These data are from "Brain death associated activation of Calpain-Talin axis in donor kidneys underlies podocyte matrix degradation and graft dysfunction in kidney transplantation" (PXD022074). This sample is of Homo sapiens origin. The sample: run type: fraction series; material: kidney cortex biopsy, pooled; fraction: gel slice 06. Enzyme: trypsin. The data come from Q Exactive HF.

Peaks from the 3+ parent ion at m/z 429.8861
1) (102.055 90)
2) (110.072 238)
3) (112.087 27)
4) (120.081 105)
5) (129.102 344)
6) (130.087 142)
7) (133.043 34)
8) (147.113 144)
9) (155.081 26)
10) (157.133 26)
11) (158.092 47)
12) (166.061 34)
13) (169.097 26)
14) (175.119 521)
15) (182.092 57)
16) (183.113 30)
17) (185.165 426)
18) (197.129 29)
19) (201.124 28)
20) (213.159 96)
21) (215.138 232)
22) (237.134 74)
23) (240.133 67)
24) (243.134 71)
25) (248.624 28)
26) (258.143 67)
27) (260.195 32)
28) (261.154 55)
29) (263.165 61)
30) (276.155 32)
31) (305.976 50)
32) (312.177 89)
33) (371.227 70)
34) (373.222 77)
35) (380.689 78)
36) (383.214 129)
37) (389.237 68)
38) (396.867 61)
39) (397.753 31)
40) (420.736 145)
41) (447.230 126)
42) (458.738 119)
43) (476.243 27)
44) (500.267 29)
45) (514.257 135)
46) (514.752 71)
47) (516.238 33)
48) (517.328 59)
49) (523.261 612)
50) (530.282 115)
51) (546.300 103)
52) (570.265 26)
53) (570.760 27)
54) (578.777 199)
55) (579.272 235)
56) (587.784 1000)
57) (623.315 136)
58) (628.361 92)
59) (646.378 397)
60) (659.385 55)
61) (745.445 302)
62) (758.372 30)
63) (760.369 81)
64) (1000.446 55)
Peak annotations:
* 175.12 = y1 +R
* 312.18 = y2 +H
* 383.21 = y3 +A
* 530.28 = y4 +F
* 760.37 = y6 +TE
* 380.69 = y6(2+)
* 458.74 = y7(2+) +R
* 523.26 = y8(2+) +E
* 587.78 = y9(2+) +E
* 243.13 = b2 +LE
* 758.37 = b6
* 158.09 = y1-NH3
* 514.26 = y8-H2O(2+)
* 514.75 = y8-NH3(2+)
* 578.78 = y9-H2O(2+)
* 579.27 = y9-NH3(2+)
* 215.14 = a2
* 516.24 = int(EERT)
* 102.06 = imm. E
* 110.07 = imm. H
* 112.09 = imm. R-NH3
* 120.08 = imm. F
Shortlist:
1. LEERTEFAHR - 99%
PTMs: none; Monoisotopic mass: 1286.6367 Da; Precursor error: -0.2 ppm; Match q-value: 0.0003; Protein match: Leucine-rich PPR motif-containing protein, mitochondrial (LRPPRC, P42704); Precursor neutral mass: 1286.636 Da; Stretches of unproven order: T5-E6